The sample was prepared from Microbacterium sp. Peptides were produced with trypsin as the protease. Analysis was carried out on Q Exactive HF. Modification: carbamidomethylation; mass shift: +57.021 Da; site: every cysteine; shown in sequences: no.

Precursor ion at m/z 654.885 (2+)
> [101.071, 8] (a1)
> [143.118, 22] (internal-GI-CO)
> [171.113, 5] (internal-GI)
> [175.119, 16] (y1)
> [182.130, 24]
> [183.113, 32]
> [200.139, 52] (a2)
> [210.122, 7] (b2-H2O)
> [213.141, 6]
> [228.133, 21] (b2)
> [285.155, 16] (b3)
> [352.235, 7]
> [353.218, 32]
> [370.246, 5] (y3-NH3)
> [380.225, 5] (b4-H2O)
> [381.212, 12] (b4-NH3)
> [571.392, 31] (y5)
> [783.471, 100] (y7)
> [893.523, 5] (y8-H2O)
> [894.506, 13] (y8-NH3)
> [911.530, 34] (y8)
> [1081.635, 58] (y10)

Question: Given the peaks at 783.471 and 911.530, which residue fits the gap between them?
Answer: A difference of 128.059 is observed; it matches glutamine (Q), residue mass 128.059.

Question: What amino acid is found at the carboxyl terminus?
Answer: Arginine (R).

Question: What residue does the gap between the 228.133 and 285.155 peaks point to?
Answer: The gap is 57.022, which matches glycine (G), residue mass 57.021.

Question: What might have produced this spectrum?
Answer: QVGIQPDALVLR, firm